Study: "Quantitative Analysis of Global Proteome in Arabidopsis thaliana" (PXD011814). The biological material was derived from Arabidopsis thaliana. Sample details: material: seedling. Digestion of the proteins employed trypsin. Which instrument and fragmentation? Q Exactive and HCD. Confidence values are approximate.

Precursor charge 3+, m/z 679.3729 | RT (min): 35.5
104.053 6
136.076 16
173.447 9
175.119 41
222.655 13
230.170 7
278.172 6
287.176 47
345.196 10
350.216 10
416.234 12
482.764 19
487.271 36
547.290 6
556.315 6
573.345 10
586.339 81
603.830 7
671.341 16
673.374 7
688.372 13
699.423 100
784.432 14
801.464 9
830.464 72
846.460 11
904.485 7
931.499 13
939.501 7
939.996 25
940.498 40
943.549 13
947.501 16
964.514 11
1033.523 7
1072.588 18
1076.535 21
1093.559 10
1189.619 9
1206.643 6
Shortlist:
- (tmt)-DAAVLMIEYIDEIRR	0.99
Mods: a TMT 6/10/11-plex tag on the N-terminus; Formula: C87[13C]4H151N22[15N]O27S; Calculated monoisotopic mass: 2035.0975 Da; Error: -0.3 ppm; Share of listed intensity explained: 87%; Cleavages seen: 13 of 14; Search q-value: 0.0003; Order taken from the database: I13-R14
Peaks accounted for:
104.053,imm M
136.076,imm Y
175.119,y1
222.655,y3^2
230.170,cleaved tag
278.172,y4-18^2
287.176,y4^2
345.196,b1
416.234,b2
482.764,y7^2
487.271,b3
547.290,y8^2
556.315,y4-17
573.345,y4
586.339,b4
603.830,y9^2
671.341,y5-17
673.374,parent-18^3
688.372,y5
699.423,b5
784.432,y6-17
801.464,y6
830.464,b6
846.460,y14^2
931.499,b14^2
943.549,b7
947.501,y7-17
964.514,y7
1072.588,b8
1076.535,y8-17
1093.559,y8
1189.619,y9-17
1206.643,y9